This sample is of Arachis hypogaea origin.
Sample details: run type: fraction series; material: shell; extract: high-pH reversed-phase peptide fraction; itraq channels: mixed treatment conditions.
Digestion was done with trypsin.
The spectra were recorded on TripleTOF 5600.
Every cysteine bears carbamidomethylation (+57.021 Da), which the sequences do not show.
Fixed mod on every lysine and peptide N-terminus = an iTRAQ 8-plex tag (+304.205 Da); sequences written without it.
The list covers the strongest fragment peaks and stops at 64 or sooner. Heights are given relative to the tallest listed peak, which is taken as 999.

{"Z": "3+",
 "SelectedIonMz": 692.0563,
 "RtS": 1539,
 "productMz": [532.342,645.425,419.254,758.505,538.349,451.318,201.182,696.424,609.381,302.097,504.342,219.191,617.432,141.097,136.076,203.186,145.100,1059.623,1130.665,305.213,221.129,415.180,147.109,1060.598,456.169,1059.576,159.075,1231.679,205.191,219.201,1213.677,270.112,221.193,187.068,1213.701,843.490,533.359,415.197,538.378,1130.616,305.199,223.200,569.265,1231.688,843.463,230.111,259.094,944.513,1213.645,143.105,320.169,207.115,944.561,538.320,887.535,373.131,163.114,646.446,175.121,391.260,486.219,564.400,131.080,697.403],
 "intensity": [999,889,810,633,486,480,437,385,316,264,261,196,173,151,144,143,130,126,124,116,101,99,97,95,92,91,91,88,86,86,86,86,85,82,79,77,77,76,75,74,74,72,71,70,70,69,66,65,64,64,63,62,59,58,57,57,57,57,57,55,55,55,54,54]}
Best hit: NLILQ[Deamidated]GDATFSASK, probability 98%
Mods: deamidation on Q5 | Chemical formula: C78[13C]14H152N22[15N]2O29 | Monoisotopic mass: 2073.1567 Da | Precursor mass error: -4.7 ppm | Share of listed intensity explained: 63% | Cleavages seen: 12 of 13 | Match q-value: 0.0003 | Neutral mass: 2073.147 Da
Peak labels: 451.318 -> y1; 538.349 -> y2; 609.381 -> y3; 305.199 -> y3^2; 696.424 -> y4; 843.490 -> y5; 419.254 -> b1; 532.342 -> b2; 645.425 -> b3; 758.505 -> b4; 887.535 -> b5; 944.561 -> b6; 1130.616 -> b8; 1231.679 -> b9; 1213.677 -> b9-18; 391.260 -> a1; 504.342 -> a2; 617.432 -> a3; 131.080 -> int(SA-28); 159.075 -> int(SA); 302.097 -> int(Q[Deamidated]GD); 415.180 -> int(LQ[Deamidated]GD); 305.213 -> cleaved tag